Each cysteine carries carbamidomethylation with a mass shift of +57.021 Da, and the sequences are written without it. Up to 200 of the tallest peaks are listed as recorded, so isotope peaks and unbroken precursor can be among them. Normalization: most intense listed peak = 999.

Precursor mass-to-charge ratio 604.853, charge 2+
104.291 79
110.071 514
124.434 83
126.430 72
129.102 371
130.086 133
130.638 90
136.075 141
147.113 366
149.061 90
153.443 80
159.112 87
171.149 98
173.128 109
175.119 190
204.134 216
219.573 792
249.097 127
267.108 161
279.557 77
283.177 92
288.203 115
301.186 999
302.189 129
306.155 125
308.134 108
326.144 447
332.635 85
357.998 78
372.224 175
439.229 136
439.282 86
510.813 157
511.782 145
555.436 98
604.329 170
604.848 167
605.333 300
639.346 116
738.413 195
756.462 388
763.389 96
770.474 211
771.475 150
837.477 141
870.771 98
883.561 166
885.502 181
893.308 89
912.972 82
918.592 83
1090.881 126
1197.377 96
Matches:
- TSHITVVVAPGK (prob. 0.99)
Mods: none
Elemental formula: C54H93N15O16
Calculated monoisotopic mass: 1207.6925 Da
Cleavages seen: 9 of 11
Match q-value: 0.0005
Residues whose order the peaks leave open: T1-S2, T5-V6
Peak labels:
ion	m/z
imm. H	110.071
y1-H2O	129.102
y1-NH3	130.086
y1	147.113
y2	204.134
y3-H2O	283.177
y3	301.186
y3 isotope	302.189
b3-H2O	308.134
b3	326.144
y4	372.224
b4	439.229
y10++	510.813
p++	604.848
b6	639.346
b7	738.413
y8	770.474
y8 isotope	771.475
b8	837.477
y9	883.561

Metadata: Experimental condition: organism: Homo sapiens; material: ancient dental calculus; protein fraction: insoluble (GuHCl). Protein digestion was performed with trypsin.